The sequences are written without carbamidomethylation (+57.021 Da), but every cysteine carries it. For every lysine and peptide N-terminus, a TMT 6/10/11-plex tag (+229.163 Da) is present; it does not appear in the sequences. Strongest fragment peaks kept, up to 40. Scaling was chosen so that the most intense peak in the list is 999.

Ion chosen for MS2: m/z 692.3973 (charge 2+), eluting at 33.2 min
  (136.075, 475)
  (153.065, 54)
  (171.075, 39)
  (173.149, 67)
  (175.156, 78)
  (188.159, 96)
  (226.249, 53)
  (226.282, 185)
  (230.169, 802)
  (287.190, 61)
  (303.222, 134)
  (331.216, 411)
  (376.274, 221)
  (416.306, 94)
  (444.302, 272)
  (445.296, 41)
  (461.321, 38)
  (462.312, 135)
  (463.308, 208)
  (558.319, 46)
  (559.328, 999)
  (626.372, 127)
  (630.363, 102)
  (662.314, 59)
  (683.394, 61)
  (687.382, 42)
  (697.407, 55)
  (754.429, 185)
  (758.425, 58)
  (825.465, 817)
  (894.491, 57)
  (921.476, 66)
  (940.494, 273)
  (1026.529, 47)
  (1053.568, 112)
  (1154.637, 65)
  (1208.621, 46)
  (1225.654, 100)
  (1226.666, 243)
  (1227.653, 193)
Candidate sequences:
* TLN[+0.9840]AGAYSK (99%)
Formula: C56[13C]8H104N12[15N]2O19
Precursor mass error: -0.8 ppm
Explained intensity: 77%
Bond coverage: 8 of 8
Annotation: 376.274 [y1 +K], 463.308 [y2 +S], 626.372 [y3 +Y], 697.407 [y4 +A], 754.429 [y5 +G], 825.465 [y6 +A], 940.494 [y7 +N[+0.9840]], 1053.568 [y8 +L], 331.216 [b1 +T], 444.302 [b2 +L], 559.328 [b3 +N[+0.9840]], 630.363 [b4 +A], 687.382 [b5 +G], 758.425 [b6 +A], 921.476 [b7 +Y], 445.296 [y2-H2O], 303.222 [a1], 416.306 [a2], 683.394 [p-H2O 2+], 136.075 [imm(Y)], 230.169 [cleaved tag]

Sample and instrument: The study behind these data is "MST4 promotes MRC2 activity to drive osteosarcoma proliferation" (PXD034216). Sample: Homo sapiens. Sample details: strain: SaOS-2; material: osteosarcoma cells; tmt mix: MST4 overexpression and empty vector control, three replicates each. For digestion, trypsin was used. Instrument: Orbitrap Fusion; fragmentation: HCD.